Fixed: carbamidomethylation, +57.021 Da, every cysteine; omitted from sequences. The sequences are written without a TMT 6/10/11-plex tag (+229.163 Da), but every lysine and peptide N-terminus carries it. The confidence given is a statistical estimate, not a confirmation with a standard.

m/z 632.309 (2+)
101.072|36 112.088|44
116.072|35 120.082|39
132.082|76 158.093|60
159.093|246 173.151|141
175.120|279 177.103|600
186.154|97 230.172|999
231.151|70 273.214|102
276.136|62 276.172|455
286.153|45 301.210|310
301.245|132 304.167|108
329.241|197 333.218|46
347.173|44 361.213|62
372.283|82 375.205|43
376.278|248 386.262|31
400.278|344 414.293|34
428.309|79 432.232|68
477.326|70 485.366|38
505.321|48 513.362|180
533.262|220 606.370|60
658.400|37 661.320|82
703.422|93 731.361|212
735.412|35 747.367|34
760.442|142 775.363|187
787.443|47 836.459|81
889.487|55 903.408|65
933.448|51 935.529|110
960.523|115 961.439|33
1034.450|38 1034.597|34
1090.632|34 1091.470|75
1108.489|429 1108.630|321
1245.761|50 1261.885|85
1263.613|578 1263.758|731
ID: MGDQNWQR
Assignment confidence: 99%
Chemical formula: C50[13C]4H83N16[15N]O16S
Monoisotopic mass: 1262.6029 Da
Intensity explained: 34%
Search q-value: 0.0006
Organism: Cupriavidus necator
Neutral mass: 1262.603 Da
Termini: one end was not made by the enzyme
Order not fixed by the main ion series: G2-D3
Labelled peaks: 175.120 [y1], 731.361 [y5], 903.408 [y7], 361.213 [b1], 533.262 [b3], 661.320 [b4], 775.363 [b5], 961.439 [b6], 158.093 [y1-NH3], 286.153 [y2-NH3], 333.218 [a1], 747.367 [a5], 933.448 [a6], 1263.613 [precursor], 101.072 [immonium Q], 112.088 [immonium R-NH3], 159.093 [immonium W], 230.172 [intact tag]

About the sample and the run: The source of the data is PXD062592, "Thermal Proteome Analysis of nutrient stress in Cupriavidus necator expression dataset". Species sampled: Cupriavidus necator H16. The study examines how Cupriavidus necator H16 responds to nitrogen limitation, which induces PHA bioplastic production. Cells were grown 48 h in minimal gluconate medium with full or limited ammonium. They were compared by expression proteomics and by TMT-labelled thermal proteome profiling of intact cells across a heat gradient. Sample details: strain: H16; material: cells. Digestion of the proteins employed trypsin. Instrument: Q Exactive. Fragment m/z values are singly charged equivalents where a charge could be assigned, and as recorded otherwise.